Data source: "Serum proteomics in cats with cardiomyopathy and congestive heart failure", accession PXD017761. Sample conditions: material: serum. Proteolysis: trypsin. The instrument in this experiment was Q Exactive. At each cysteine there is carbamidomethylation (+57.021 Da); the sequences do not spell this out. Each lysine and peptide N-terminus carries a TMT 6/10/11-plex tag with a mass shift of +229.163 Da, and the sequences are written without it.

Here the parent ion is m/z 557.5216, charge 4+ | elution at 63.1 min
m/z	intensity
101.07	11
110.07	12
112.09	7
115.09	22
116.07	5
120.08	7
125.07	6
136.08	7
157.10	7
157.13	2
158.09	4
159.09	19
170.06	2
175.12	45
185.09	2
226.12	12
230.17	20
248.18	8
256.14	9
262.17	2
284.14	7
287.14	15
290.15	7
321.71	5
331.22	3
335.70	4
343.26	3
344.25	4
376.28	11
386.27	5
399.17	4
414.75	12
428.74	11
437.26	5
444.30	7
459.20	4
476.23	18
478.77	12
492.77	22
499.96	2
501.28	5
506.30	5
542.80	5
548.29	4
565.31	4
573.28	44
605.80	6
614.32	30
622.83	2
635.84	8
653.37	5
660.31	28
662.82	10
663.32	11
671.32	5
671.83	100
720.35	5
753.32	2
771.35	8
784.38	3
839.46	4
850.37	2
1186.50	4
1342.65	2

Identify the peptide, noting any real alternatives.
1. RHFWQQDDPQSPWDR (0.99)

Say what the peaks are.
101.07  immonium Q
110.07  immonium H
112.09  immonium R-NH3
120.08  immonium F
157.10  internal SP-CO
158.09  y1-NH3
159.09  immonium W
175.12  y1
185.09  internal SP
226.12  internal PQ
230.17  tag ion
256.14  internal PW-CO
262.17  b2^2
284.14  internal PW
287.14  y4^2
290.15  y2
335.70  b3^2
386.27  b1
399.17  internal PWD
428.74  b4^2
459.20  y3-NH3
476.23  y3
492.77  b5^2
506.30  b2-NH3
548.29  b6-NH3^2
573.28  y4
605.80  b7-NH3^2
614.32  b7^2
653.37  b3-NH3
660.31  y5
662.82  b8-H2O^2
663.32  b8-NH3^2
671.83  b8^2
720.35  b9^2
771.35  y6-NH3
784.38  b10^2
839.46  b4-NH3
1342.65  b8

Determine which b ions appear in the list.
b1, b2, b3, b4, b5, b7, b8, b9 and b10.

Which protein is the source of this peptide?
Apolipoprotein A-I (APOA1, A0ABI7YH13), residues 69 to 83.

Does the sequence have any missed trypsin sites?
Missed cleavage count: 1; located after R1.

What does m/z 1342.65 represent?
m/z 1342.65 is labelled b8, which refers to the first 8 residues (RHFWQQDD), charge 1+.